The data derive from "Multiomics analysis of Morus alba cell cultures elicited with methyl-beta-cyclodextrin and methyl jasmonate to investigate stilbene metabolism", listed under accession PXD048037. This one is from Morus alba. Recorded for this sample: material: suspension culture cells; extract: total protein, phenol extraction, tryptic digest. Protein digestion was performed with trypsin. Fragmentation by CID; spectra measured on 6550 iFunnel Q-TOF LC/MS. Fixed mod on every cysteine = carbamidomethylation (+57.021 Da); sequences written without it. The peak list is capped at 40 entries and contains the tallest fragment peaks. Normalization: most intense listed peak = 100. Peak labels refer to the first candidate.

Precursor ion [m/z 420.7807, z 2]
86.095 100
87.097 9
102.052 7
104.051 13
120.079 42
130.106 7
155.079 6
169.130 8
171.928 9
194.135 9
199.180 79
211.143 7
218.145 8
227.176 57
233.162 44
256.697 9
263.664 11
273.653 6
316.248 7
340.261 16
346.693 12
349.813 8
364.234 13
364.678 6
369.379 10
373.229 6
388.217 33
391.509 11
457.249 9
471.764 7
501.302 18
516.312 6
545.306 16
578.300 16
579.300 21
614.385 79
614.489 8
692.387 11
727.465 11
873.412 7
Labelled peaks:
388.217: y4
501.302: y5 +I
614.385: y6 +L
727.465: y7 +L
364.234: y7++
227.176: b2 +LL
340.261: b3 +L
199.180: a2
211.143: internal-IP
86.095: Imm-L/I
87.097: Imm-L/I isotope
Suggested sequence: LLLIPGSK
Match confidence: 95%
Other candidates: none in contention
Modifications: none; Elemental formula: C40H73N9O10; Calculated mass: 839.5480 Da; Precursor error: -1.4 ppm; Matched intensity: 55%; Bonds covered: 4 of 7; Observed mass: 839.547 Da